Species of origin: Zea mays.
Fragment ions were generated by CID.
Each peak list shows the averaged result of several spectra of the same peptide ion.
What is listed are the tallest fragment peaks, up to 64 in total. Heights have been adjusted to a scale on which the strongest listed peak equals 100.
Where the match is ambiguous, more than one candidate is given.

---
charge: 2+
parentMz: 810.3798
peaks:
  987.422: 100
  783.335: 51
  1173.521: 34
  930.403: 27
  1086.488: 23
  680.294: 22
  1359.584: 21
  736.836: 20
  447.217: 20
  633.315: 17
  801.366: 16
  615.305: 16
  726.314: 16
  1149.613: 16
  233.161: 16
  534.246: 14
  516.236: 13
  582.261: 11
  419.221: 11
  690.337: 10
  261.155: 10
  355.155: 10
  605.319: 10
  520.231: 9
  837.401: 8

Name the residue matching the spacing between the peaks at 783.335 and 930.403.
The observed gap, 147.068, agrees with the residue mass of phenylalanine (F), 147.068.

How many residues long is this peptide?
Number of residues: 15.

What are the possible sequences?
{"FLN(deam)ASVGFGGSC(cam)FQK": "99%"}

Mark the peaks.
987.422 = y(9) | 783.335 = y(7) | 1173.521 = y(11) | 930.403 = y(8) | 1086.488 = y(10) | 680.294 = y(13)²⁺ | 1359.584 = y(13) | 736.836 = y(14)²⁺ | 447.217 = b(4) | 633.315 = b(6) | 801.366 = p-H2O²⁺ | 615.305 = b(6)-H2O | 726.314 = y(6) | 233.161 = a(2) | 534.246 = b(5) | 516.236 = b(5)-H2O | 582.261 = y(4) | 419.221 = a(4) | 690.337 = b(7) | 261.155 = b(2) | 605.319 = a(6) | 837.401 = b(8)